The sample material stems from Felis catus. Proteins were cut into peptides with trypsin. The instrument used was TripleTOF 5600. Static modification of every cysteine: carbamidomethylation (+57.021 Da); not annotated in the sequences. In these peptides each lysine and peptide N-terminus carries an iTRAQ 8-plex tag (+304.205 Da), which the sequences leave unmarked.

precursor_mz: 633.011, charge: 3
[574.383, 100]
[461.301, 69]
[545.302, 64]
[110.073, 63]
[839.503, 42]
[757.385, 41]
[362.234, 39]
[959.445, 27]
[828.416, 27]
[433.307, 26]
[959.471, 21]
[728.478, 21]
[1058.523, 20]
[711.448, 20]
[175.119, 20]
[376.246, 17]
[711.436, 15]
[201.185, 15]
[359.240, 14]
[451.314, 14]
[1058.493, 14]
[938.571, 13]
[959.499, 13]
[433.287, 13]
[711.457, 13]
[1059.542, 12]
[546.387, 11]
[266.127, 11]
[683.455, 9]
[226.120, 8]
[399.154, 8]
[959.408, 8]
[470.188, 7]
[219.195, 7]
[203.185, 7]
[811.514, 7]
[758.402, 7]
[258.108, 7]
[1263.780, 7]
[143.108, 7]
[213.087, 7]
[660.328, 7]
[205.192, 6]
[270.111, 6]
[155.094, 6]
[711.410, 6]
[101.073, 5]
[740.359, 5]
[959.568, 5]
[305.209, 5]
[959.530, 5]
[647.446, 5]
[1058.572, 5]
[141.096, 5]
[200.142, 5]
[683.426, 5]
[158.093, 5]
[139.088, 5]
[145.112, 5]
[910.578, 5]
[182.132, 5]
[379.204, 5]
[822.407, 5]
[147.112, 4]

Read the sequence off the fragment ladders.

The uncharged mass of the precursor at m/z 633.011 (3+) is 1896.011 Da.

y ions in order from the C-terminus, measured from water plus a proton (19.018):
y1 175.119: +156.101 = R
y3 359.240: +184.121 = perhaps A + L/I (order unknown)
y? 545.302: +186.062 = perhaps W, or A + D, or E + G (order unknown)
y? 660.328: +115.026 = D
y? 757.385: +97.057 = P
y? 828.416: +71.031 = A
y? 959.471: +131.055 = M
y? 1058.523: +99.052 = V
From the final y ion to the full peptide (MH+): 838.50 = an unresolved gap

b series (read from the N-terminus; start 1.007, a proton):
b1 362.234: +361.227 = G with the terminal +304.21
b2 461.301: +99.067 = V
b3 574.383: +113.082 = L/I
b4 711.448: +137.065 = H
b5 839.503: +128.055 = Q
b6 938.571: +99.068 = V

Together the steps give GVLHQVMAPD{186.062}{184.121}R, with each open stretch written as its mass. L stands for leucine or isoleucine, which have the same mass.

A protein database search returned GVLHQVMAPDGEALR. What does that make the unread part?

GE weighs 186.064, for the gap of 186.062.
AL weighs 184.121, for the gap of 184.121.
Peptide mass: 1896.019 Da (calculated).

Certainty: 99%
Peak annotations: 110.073 is H immonium; 158.093 is y1-NH3; 175.119 is y1; 213.087 is int. PD; 258.108 is int. GEA; 266.127 is int. HQ; 359.240 is y3; 362.234 is b1; 433.307 is a2; 461.301 is b2; 470.188 is int. PDGEA; 545.302 is y5; 546.387 is a3; 574.383 is b3; 660.328 is y6; 711.448 is b4; 740.359 is y7-NH3; 757.385 is y7; 828.416 is y8; 839.503 is b5; 910.578 is a6; 938.571 is b6; 959.471 is y9; 1058.523 is y10